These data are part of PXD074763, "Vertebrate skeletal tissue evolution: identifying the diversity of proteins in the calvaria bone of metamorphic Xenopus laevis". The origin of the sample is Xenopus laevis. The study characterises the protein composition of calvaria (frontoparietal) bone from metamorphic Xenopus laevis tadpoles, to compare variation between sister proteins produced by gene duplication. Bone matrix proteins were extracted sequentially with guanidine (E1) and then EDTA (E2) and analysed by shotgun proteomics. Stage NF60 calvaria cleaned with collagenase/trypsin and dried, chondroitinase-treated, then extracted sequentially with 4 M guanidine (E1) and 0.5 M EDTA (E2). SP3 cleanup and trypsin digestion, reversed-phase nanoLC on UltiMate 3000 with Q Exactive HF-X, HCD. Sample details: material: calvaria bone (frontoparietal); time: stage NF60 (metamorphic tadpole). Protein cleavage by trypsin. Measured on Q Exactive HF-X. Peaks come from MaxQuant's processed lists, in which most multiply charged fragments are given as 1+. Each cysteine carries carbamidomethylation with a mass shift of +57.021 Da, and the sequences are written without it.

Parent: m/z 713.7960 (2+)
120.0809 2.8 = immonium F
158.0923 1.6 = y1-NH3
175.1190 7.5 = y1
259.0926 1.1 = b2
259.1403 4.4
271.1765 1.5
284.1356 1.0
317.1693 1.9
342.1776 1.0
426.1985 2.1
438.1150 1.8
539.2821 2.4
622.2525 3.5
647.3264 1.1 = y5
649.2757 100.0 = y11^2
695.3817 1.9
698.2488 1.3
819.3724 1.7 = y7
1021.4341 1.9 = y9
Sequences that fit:
- EEFSDGDGWTQR, 99%
Molecular formula: C60H83N17O24
Monoisotopic mass: 1425.5797 Da
Precursor error: -1.6 ppm
Share of listed intensity explained: 84%